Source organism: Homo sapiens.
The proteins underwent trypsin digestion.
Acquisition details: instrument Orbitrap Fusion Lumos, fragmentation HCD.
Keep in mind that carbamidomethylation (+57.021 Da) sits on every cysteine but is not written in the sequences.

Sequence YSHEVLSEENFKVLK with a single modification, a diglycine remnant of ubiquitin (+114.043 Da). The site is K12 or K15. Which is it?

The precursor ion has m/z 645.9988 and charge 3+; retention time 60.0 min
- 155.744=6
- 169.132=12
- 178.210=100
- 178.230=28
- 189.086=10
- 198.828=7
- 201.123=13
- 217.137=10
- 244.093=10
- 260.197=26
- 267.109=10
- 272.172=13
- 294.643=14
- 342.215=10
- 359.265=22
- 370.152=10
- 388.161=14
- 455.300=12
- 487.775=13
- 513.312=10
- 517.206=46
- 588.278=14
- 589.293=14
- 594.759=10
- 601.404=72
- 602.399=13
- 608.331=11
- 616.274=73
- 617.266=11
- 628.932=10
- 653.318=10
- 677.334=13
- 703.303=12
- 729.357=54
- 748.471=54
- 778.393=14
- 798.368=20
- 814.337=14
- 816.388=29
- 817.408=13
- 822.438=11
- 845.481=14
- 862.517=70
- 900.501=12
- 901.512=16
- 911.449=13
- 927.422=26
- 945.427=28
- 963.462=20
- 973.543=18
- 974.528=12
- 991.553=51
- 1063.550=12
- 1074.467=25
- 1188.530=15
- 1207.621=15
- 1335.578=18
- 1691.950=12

The signal assigned to y2 at 260.197 and y3 at 359.265 is compatible with K12 and not with K15. It is on K12, making the peptide YSHEVLSEENFK(+114.04)VLK.

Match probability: 0.98
Assignments: 616.274 (b5), 601.404 (y4), 862.517 (y6), 729.357 (b6), 748.471 (y5), 991.553 (y7), 517.206 (b4), 816.388 (b7), 945.427 (b8), 260.197 (y2), 927.422 (b8-H2O), 1074.467 (b9), 359.265 (y3), 798.368 (b7-H2O), 973.543 (y7-H2O), 1335.578 (b11), 1207.621 (y9), 1188.530 (b10), 388.161 (b3), 588.278 (a5), 845.481 (y6-NH3), 487.775 (y7-NH3^2), 201.123 (int(LS)), 974.528 (y7-NH3), 455.300 (int(K(+114.04)VL)), 342.215 (int(K(+114.04)V)), 267.109 (int(HE)), 594.759 (b10^2), 370.152 (b3-H2O), 244.093 (int(EN))